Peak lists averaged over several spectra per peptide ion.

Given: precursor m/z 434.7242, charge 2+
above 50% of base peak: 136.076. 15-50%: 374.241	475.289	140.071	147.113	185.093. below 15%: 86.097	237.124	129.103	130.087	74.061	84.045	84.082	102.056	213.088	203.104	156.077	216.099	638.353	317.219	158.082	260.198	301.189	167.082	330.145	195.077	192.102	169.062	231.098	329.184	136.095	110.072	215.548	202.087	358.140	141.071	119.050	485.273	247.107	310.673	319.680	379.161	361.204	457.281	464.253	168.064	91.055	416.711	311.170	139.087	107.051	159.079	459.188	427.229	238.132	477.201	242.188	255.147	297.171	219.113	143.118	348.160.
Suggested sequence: ETYTGGLK
Est. probability: 98%
Modifications: none
Calculated monoisotopic mass: 867.4338 Da
Explained intensity: 70%
Protein: Outer membrane porin C (ompC, P06996)
Location: 240-247
Species: Escherichia coli
Order not fixed by the main ion series: E1-T2
Fragment annotation:
| m/z | ion |
|---|---|
| 74.061 | immonium T |
| 84.045 | immonium E-H2O |
| 84.082 | immonium K-NH3 |
| 86.097 | immonium L/I |
| 102.056 | a1+ |
| 129.103 | y1-H2O+ |
| 130.087 | y1-NH3+ |
| 136.076 | immonium Y |
| 147.113 | y1+ |
| 159.079 | TG internal |
| 203.104 | a2+ |
| 213.088 | b2-H2O+ |
| 216.099 | TGG internal |
| 231.098 | b2+ |
| 242.188 | y2-H2O+ |
| 260.198 | y2+ |
| 310.673 | y6-H2O++ |
| 311.170 | y6-NH3++ |
| 317.219 | y3+ |
| 319.680 | y6++ |
| 329.184 | TGGL internal |
| 374.241 | y4+ |
| 379.161 | YTGG internal |
| 457.281 | y5-H2O+ |
| 475.289 | y5+ |
| 477.201 | b4-H2O+ |
| 638.353 | y6+ |

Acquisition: Species: Escherichia coli. The peptide ions were fragmented by HCD.